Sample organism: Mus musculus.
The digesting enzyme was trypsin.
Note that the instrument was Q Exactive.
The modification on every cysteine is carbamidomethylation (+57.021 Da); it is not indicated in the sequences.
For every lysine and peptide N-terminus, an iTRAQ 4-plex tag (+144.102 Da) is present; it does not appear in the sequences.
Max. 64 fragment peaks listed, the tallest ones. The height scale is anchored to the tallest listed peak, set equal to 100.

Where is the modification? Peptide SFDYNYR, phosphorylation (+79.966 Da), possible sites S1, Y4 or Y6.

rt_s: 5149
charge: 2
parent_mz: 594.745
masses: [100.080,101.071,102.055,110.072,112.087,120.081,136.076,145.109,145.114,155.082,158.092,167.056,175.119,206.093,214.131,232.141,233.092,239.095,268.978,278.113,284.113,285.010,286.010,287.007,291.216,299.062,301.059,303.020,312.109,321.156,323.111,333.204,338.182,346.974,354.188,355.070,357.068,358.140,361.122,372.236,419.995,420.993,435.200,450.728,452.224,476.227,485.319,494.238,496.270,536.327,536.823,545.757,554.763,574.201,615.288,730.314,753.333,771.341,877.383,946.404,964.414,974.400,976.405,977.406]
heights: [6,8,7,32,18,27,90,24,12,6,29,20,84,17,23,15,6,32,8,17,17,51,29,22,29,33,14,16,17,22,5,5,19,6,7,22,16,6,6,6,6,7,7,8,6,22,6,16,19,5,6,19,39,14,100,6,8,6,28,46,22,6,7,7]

With the modification on S1 there is a fit to b1 at 312.109, y4 at 615.288 and y6 at 877.383; with it on Y4 there is not. Judged by y2 at 338.182, y4 at 615.288 and y6 at 877.383, the fit is to S1 and not to Y6. S[Phospho]FDYNYR, modified at S1.

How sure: high, 99%
Annotation: 112.087 imm(R-17), 120.081 imm(F), 136.076 imm(Y), 145.109 tag ion, 158.092 y1-17, 175.119 y1, 278.113 internal-YN, 284.113 a1, 312.109 b1, 321.156 y2-17, 338.182 y2, 435.200 y3-17, 452.224 y3, 476.227 b3-98, 545.757 p-98^2, 574.201 b3, 615.288 y4, 730.314 y5, 753.333 b5-98, 877.383 y6